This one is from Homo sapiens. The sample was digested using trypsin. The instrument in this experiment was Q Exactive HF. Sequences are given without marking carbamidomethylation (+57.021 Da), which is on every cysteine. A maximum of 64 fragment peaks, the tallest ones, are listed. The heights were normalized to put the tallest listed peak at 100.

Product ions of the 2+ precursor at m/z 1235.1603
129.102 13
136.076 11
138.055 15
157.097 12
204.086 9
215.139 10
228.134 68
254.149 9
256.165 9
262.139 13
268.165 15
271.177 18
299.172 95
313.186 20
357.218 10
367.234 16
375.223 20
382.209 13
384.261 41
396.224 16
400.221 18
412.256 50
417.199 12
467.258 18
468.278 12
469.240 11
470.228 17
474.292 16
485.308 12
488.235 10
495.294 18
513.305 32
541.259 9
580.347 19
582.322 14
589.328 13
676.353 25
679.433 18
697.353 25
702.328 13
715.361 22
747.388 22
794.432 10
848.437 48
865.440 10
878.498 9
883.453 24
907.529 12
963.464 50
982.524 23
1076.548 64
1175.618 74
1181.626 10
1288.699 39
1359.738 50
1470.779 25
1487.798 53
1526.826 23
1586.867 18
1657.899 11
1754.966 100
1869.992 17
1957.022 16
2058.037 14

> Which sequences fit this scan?
GVAALTSDPAVQAIVLDTASDVLDK (0.99)

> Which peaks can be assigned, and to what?
y2: 262.139
y3: 375.223
y4: 474.292
y6: 676.353
y7: 747.388
y8: 848.437
y9: 963.464
y10: 1076.548
y11: 1175.618
y12: 1288.699
y13: 1359.738
y14: 1487.798
y15: 1586.867
y16: 1657.899
y17: 1754.966
y18: 1869.992
y19: 1957.022
b2: 157.097
b3: 228.134
b4: 299.172
b5: 412.256
b6: 513.305
b8: 715.361
b10: 883.453
b11: 982.524
b13: 1181.626
y3-H2O: 357.218
y14-NH3: 1470.779
b6-H2O: 495.294
b7-H2O: 582.322
b8-H2O: 697.353
b10-H2O: 865.440
a2: 129.102
a4: 271.177
a5: 384.261
a6: 485.308
int(LT): 215.139
int(AAL): 256.165
int(PAV): 268.165
int(QAI): 313.186
int(PAVQ): 396.224
int(LTSD): 417.199
int(PAVQA): 467.258
int(PAVQAI): 580.347

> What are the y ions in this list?
y2, y3, y4, y6, y7, y8, y9, y10, y11, y12, y13, y14, y15, y16, y17, y18 and y19.

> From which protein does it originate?
Talin-1 (TLN1, Q9Y490), residues 1137 to 1161.

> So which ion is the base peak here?
Ion: y17. m/z: 1754.966. Corresponds to the last 17 residues (PAVQAIVLDTASDVLDK), charge 1+.